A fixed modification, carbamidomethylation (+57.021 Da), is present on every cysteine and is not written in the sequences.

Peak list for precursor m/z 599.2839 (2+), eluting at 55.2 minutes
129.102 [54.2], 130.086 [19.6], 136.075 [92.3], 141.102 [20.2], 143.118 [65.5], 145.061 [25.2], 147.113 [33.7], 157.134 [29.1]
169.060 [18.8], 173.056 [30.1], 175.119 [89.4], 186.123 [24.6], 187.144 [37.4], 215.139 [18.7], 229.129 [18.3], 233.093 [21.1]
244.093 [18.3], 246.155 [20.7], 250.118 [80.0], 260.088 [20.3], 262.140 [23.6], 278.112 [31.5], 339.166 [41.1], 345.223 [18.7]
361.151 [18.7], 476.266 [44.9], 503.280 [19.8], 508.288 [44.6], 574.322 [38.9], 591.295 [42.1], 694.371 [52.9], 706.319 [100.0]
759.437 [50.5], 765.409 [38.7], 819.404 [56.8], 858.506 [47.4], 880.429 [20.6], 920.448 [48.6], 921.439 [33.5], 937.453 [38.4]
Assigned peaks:
mz,ion
175.119,y1 +R
246.155,y2 +A
476.266,y4 +VM
591.295,y5 +D
706.319,y6 +N(+0.98)
819.404,y7 +I
920.448,y8 +T
278.112,b2 +NY
229.129,y2-NH3
361.151,b3-H2O
250.118,a2
187.144,internal TI-CO
215.139,internal TI
136.075,imm(Y)
Proposed peptide: NYTIN(+0.98)DVMAR (confidence 99%)
Modifications: deamidation on N5; Calculated mass: 1196.5496 Da; Error: +3.1 ppm; Bond coverage: 7 of 9; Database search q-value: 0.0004; Source protein: Leucine--tRNA ligase (leuS, Q1LJ30); Location: 61-70; Species: Cupriavidus metallidurans; Neutral mass: 1196.553 Da

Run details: Organism of origin: Cupriavidus metallidurans CH34. Sample details: medium: Tris-buffered mineral salt medium with sodium gluconate. The proteins had been digested by trypsin. Acquisition details: instrument Orbitrap Exploris 480, fragmentation HCD.